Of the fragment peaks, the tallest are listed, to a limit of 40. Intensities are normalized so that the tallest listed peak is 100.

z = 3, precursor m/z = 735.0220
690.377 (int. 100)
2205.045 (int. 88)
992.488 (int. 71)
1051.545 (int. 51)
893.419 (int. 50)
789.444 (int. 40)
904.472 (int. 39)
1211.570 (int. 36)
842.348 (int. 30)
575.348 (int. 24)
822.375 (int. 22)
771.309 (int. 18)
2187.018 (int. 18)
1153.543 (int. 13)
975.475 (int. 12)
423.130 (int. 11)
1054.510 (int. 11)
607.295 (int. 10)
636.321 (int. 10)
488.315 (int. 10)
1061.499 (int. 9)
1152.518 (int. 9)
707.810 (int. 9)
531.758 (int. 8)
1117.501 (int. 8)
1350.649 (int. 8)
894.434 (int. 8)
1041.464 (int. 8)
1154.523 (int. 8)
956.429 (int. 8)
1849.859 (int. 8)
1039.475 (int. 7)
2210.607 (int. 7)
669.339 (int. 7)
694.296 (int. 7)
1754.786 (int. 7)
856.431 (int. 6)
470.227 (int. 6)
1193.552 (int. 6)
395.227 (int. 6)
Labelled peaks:
mz,ion
395.227,y7^2
423.130,internal C(cam)FD
488.315,y4
575.348,y5
636.321,b5
690.377,y6
707.810,b12^2
789.444,y7
822.375,b7
893.419,b8
904.472,y8
992.488,b9
1051.545,y9
1152.518,b10
1193.552,y10-H2O
1211.570,y10
Candidate: KLFC(cam)SADAVC(cam)FDVDSTVIR
How sure: 99%
Could also be: none close
PTMs: carbamidomethylation on C4 and carbamidomethylation on C10
Chemical formula: C95H151N25O31S2
Share of listed intensity explained: 61%
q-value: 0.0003
Protein: Phosphoserine phosphatase (Psph, Q99LS3)
Protein's organism: Mus musculus

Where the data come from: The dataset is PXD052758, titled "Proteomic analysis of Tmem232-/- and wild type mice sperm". In terms of species, the sample is from Mus musculus. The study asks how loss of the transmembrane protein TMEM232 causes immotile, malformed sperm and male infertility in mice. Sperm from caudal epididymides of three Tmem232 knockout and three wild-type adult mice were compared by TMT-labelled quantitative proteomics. Sample conditions: material: sperm from caudal epididymis; time: 8 weeks old; multiplexed genotypes: Tmem232 knockout and wild type. Enzyme used for proteolysis: trypsin. The peptides were measured on timsTOF Pro. Fragment m/z values are singly charged equivalents where a charge could be assigned, and as recorded otherwise.